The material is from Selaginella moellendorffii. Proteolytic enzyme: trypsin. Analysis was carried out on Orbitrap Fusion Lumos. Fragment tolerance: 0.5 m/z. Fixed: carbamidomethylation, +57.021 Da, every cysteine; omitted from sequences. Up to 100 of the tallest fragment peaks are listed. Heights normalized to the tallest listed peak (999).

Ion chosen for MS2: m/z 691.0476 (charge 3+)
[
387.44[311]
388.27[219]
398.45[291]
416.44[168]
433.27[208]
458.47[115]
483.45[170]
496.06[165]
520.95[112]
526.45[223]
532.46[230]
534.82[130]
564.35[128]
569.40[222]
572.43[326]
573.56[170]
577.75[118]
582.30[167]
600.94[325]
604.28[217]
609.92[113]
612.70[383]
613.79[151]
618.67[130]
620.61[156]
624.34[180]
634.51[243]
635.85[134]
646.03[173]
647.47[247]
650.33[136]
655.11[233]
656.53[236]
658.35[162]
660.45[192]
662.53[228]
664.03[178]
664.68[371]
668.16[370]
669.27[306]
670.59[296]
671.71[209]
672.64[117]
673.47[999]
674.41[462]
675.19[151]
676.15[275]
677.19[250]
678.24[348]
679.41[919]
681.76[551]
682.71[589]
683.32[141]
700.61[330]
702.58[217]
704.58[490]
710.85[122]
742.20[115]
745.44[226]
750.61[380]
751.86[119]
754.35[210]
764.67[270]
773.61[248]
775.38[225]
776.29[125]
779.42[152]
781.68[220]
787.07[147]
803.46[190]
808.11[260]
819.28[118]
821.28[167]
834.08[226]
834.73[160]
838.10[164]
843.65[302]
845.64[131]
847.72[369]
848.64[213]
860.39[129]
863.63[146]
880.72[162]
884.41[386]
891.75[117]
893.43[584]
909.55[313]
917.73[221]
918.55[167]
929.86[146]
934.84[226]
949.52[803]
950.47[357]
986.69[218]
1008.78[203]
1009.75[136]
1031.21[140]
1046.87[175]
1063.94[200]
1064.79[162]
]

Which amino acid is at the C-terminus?
Arginine, R.

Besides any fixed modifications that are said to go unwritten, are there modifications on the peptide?
No reportable modification.

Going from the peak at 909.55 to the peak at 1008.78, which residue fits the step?
gap=99.23; residue=valine (V); residue mass=99.07

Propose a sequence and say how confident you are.
KIGVQPNATVESFQNAVLR
Probability correct: 0.99
Lower-ranked matches: -

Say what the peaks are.
750.61 = b14++, 668.16 = y12++, 847.72 = y7, 700.61 = y6, 572.43 = y5, 909.55 = b9, 387.44 = y3, 398.45 = b4, 773.61 = y14++, 532.46 = y9++, 934.84 = y8, 526.45 = b5, 848.64 = y7 13C, 1008.78 = b10, 1009.75 = b10 13C, 458.47 = y4

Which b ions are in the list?
b4, b5, b9, b10 and b14.

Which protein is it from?
long-chain-alcohol oxidase (SELMODRAFT_116855, D8SH84), residues 264 to 282; the same sequence is also encoded elsewhere (other genes: 2).

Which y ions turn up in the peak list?
y3, y4, y5, y6, y7, y8, y9, y12 and y14.